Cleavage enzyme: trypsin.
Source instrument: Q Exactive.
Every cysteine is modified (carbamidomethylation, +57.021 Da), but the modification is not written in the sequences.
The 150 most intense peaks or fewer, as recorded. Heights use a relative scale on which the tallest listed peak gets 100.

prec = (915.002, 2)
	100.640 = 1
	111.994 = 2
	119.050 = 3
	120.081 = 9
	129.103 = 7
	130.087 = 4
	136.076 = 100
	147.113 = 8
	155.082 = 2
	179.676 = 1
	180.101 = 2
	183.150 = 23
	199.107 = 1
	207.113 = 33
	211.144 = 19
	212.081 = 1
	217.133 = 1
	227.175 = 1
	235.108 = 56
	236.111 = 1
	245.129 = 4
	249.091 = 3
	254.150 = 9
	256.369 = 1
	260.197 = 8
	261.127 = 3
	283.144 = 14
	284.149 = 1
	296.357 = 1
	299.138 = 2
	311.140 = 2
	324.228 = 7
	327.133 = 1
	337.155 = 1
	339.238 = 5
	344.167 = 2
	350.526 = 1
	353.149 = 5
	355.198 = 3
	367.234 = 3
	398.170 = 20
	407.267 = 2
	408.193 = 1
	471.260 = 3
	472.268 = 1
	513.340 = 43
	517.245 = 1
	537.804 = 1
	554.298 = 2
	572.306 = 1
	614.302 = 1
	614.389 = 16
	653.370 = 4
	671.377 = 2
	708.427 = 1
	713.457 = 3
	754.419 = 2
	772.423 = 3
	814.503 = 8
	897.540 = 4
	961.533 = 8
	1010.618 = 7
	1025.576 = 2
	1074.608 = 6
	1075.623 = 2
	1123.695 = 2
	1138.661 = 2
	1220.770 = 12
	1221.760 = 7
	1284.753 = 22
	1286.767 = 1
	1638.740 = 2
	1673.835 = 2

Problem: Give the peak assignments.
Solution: 147.113 y1 +K, 260.197 y2 +I, 513.340 y5 +PGV, 614.389 y6 +T, 713.457 y7 +V, 814.503 y8 +T, 961.533 y9 +M(+15.99), 1074.608 y10 +I, 1284.753 y12 +PI, 235.108 b2 +AY, 398.170 b3 +Y, 129.103 y1-H2O, 130.087 y1-NH3, 897.540 y9-CH4SO, 1010.618 y10-CH4SO, 207.113 a2, 155.082 internal PG, 183.150 internal PI-CO, 199.107 internal TP, 211.144 internal PI, 217.133 internal FP-CO, 227.175 internal II, 245.129 internal FP, 249.091 internal M(+15.99)T, 254.150 internal PGV, 261.127 internal IM(+15.99), 283.144 internal YF-CO, 299.138 internal YY-CO, 311.140 internal YF, 324.228 internal PII, 327.133 internal YY, 355.198 internal VTPG, 367.234 internal PGVI, 408.193 internal YFP, 471.260 internal PIIM(+15.99), 671.377 internal PIIM(+15.99)TV, 120.081 imm(F), 136.076 imm(Y), 236.111 b2 13C, 284.149 internal YF-CO 13C, 472.268 internal PIIM(+15.99) 13C

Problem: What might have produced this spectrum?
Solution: AYYFPIIM(+15.99)TVTPGVIK
Reliability: 0.99
Competing matches: -

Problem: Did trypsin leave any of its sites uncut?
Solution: Count: 0.

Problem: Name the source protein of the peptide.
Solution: LysM domain-containing protein (TPE_0466, S5ZK63, Treponema pedis), residues 89 to 104.